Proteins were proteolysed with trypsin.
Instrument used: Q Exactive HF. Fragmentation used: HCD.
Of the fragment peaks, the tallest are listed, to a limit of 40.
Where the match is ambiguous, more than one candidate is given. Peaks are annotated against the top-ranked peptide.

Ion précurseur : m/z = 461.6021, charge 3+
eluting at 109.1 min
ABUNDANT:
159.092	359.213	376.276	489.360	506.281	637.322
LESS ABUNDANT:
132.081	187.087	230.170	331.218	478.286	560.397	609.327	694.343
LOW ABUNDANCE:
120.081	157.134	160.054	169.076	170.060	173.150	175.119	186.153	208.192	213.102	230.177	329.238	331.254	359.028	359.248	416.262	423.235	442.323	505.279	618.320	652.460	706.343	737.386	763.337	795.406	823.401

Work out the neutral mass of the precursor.
1381.784 Da; that is (m/z − 1.00728) times 3.

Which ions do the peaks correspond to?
[(376.276, "y1 +K[TMT6plex]"), (489.360, "y2 +L"), (560.397, "y3 +A"), (359.213, "b1 +[TMT6plex]-E"), (506.281, "b2 +F"), (637.322, "b3 +M"), (823.401, "b4 +W"), (359.248, "y1-NH3"), (331.218, "a1"), (478.286, "a2"), (609.327, "a3"), (795.406, "a4"), (120.081, "F immonium"), (159.092, "W immonium"), (230.170, "intact tag")]

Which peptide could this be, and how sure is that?
[TMT6plex]-EFMWALK[TMT6plex] (confidence 99%)

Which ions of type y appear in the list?
y1, y2 and y3.

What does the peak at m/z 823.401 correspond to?
The peak at m/z 823.401 comes from b4, that is, the first 4 residues (EFMW), charge 1+.